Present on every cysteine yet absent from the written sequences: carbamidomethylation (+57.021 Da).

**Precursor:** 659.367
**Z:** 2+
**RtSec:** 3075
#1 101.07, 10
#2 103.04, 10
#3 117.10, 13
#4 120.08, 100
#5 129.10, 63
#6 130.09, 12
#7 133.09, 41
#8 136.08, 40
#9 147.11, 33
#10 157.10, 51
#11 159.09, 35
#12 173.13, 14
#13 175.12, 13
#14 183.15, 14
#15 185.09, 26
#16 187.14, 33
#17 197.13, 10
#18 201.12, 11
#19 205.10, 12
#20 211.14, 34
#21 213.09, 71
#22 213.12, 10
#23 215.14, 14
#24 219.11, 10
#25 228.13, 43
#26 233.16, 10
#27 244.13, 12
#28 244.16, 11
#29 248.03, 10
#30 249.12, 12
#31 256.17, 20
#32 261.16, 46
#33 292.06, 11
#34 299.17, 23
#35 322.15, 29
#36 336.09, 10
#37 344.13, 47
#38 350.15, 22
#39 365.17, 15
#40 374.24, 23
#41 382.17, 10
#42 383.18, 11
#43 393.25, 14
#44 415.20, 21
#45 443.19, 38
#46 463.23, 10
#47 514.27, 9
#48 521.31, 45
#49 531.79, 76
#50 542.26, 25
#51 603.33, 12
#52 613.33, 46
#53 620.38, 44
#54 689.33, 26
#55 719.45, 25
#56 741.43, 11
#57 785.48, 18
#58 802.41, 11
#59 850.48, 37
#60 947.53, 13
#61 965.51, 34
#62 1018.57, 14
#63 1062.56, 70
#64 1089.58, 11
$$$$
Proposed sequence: VGVPDMVVFLNK
Conf.: 0.99
Mods: none; Molecular formula: C61H100N14O16S; Share of listed intensity explained: 59%; Backbone bonds with an ion: 10 of 11; Neutral mass: 1316.719 Da; Residues whose order the peaks leave open: V1-G2
Peak labels: 120.08: imm. F; 531.79: y_9++; 213.09: int PD; 1062.56: y_9; 129.10: a_2; 157.10: b_2; 344.13: int PDM; 261.16: y_2; 521.31: y_4; 620.38: y_5; 228.13: int LN; 443.19: int VPDM; 850.48: y_7; 965.51: y_8; 147.11: y_1; 185.09: int PD-CO; 689.33: int PDMVVF; 542.26: int PDMVV; 719.45: y_6; 374.24: y_3; 256.17: b_3; 130.09: y_1-NH3; 244.13: y_2-NH3; 197.13: int VP

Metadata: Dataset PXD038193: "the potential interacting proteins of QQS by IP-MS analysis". Source organism: Arabidopsis thaliana. Sample conditions: material: anthers; time: flower stage 12-15; genotype: wild type; extract: anti-FLAG immunoprecipitation. Enzyme used for proteolysis: trypsin. These are HCD spectra acquired on LTQ.